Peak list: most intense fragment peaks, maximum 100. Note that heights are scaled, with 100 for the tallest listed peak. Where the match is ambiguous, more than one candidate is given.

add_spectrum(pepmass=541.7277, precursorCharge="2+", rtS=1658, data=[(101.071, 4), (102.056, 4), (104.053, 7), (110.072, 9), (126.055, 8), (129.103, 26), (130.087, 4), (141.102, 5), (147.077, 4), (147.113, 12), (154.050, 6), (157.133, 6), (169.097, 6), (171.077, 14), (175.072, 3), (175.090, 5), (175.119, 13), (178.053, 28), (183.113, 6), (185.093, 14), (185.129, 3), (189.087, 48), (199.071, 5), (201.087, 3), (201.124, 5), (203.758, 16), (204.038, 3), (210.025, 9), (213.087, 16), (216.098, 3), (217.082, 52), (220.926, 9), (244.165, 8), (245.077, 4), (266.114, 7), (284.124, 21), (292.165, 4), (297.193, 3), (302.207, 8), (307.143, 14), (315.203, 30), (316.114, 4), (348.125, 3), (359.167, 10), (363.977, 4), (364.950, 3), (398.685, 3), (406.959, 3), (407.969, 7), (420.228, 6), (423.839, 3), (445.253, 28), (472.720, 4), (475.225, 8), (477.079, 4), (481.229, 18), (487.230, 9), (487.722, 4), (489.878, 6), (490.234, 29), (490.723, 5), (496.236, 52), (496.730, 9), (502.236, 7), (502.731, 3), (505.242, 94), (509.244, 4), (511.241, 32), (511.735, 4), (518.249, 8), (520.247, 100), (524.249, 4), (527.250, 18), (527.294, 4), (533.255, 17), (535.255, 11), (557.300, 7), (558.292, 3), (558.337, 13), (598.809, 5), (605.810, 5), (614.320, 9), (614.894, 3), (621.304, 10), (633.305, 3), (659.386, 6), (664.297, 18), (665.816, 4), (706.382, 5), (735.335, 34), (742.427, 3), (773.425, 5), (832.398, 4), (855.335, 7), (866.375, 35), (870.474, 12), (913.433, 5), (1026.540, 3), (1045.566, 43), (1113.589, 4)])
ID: SEMAEDLC(cam)K 99%
Calculated mass: 1081.4420 Da | Mass error: -1.1 ppm | Matched intensity: 24% | Bond coverage: 7 of 8 | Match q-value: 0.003 | Protein: DNA-binding protein Ikaros (IKZF1, Q13422) | Precursor neutral mass: 1081.441 Da | Termini: one end was not made by the enzyme | Residues whose order the peaks leave open: S1-E2
Fragment assignments: imm E at 102.056 | imm M at 104.053 | y1-H2O+ at 129.103 | y1-NH3+ at 130.087 | y1+ at 147.113 | a2+ at 189.087 | b2-H2O+ at 199.071 | b2+ at 217.082 | y2+ at 307.143 | int. AED at 316.114 | b3+ at 348.125 | y6-H2O++ at 359.167 | y3+ at 420.228 | y4+ at 535.255 | y5+ at 664.297 | y6+ at 735.335 | y7+ at 866.375

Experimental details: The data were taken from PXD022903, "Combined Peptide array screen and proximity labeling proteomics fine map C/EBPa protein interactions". Source species: Homo sapiens. Experimental condition: strain: NB4; material: cells; extract: neutravidin pulldown of biotinylated proteins; method: BioID, label-free DDA, Q Exactive HF-X. Protein cleavage by trypsin. The peptide ions were fragmented by HCD.